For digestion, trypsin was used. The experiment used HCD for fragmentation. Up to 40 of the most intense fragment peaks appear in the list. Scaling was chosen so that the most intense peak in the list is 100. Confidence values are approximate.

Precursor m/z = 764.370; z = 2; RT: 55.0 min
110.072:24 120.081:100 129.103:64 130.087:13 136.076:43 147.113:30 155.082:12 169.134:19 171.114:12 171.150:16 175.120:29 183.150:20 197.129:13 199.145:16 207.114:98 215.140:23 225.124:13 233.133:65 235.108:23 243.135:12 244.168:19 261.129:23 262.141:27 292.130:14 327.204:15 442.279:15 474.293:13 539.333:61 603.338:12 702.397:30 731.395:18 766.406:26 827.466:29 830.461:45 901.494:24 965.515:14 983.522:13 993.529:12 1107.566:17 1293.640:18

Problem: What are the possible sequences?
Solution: SFGENYVQELVDK
ID confidence: 99%

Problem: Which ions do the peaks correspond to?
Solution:
  120.081 imm(F)
  129.103 y1-H2O
  130.087 y1-NH3
  136.076 imm(Y)
  147.113 y1
  207.114 a2
  215.140 EL-CO internal
  225.124 EL-H2O internal
  235.108 b2
  243.135 EL internal
  262.141 y2
  292.130 b3
  474.293 y4
  603.338 y5
  731.395 y6
  830.461 y7
  993.529 y8
  1107.566 y9
  1293.640 y11
Probably co-isolated: M[Oxidation]IPTKPMVVETFAQYPPLGR (3+, m/z 764.40): y1 175.120, b2 261.129, y4 442.279, y5 539.333, y6 702.397, y8 901.494